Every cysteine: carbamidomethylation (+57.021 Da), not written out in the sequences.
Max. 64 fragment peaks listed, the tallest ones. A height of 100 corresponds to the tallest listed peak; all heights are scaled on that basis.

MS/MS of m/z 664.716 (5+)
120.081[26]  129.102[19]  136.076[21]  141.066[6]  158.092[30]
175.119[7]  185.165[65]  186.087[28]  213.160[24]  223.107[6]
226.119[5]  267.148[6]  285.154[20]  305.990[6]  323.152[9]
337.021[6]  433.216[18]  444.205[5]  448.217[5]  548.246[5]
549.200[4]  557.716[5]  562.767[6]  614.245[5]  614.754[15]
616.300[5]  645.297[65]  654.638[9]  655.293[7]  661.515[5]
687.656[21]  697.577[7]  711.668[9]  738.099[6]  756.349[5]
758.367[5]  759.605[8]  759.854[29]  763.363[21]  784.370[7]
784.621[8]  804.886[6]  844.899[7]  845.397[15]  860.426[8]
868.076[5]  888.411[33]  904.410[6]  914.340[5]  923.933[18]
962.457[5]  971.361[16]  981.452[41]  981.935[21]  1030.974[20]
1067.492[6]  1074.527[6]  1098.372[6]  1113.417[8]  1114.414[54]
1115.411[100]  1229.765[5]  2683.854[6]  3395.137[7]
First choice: NAVSYGKGTYFAVDASYSAKDTYSKPDSNGR
Chance of being right: 0.90
Intensity explained: 46%
Taxon: Homo sapiens
Neutral mass: 3318.544 Da
Order not shown by the fragments: N1-A2, S4-A12, S18-D21, T22-Y23, S24-K25, S28-G30
Fragment matches: imm F = 120.081, imm Y = 136.076, a2 = 158.092, y1 = 175.119, b2 = 186.087, b3-H2O = 267.148, b3 = 285.154, y6 2+ = 323.152, y4 = 433.216, y5 = 548.246, y10 2+ = 562.767, y17 3+ = 616.300, y6 = 645.297, y18 3+ = 654.638, y19 3+ = 687.656, y7-NH3 = 756.349, y14 2+ = 763.363, y15 2+ = 844.899, y15 2+ isotope = 845.397, y8 = 860.426, y16 2+ = 888.411, y17 2+ = 923.933, y18 2+ = 981.452, y19 2+ = 1030.974

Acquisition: Origin (species): Homo sapiens. Enzymatic digestion was performed using trypsin. Note that fragmentation was by HCD.